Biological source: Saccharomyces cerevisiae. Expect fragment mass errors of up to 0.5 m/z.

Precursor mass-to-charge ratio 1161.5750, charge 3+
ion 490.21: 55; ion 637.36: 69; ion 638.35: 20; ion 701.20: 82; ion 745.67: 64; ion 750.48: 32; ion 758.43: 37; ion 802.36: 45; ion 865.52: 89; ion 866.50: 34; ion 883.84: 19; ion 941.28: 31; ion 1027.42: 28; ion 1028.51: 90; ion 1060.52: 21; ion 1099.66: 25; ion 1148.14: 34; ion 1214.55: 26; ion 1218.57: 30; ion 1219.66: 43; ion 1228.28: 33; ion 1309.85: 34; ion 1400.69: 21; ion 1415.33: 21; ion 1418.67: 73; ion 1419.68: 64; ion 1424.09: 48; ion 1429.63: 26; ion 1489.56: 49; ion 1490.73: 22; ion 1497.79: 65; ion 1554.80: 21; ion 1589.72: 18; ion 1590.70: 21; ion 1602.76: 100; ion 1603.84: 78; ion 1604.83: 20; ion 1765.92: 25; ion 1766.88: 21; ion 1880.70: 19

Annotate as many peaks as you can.
ion	m/z
y2 +NK[TMT6plex]	490.21
y3 +F	637.36
y4 +L	750.48
y5 +D	865.52
y6 +Y	1028.51
y7 +A	1099.66
y8 +D	1214.55
y10 +SQ	1429.63
y11 +C[Carbamidomethyl]	1589.72
y13 +YQ	1880.70
y13++	941.28
b5	758.43
b8 +SNT	1060.52
b10 +SA	1218.57
b12 +TV	1418.67
b13 +A	1489.56
b13++	745.67
b14 +I	1602.76
b14++	802.36
b15 +Y	1765.92
b15++	883.84
b17++ +QC[Carbamidomethyl]	1027.42
b21++	1228.28
b22++ +Y	1309.85
b24++ +DL	1424.09
b12-H2O	1400.69
y3 isotope	638.35
y5 isotope	866.50
b13 isotope	1490.73
y11 isotope	1590.70
b14 isotope	1603.84
b15 isotope	1766.88

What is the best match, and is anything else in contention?
[TMT6plex]-TQADISNTSATVAIYQC[Carbamidomethyl]SQDAYDLFNK[TMT6plex] (high)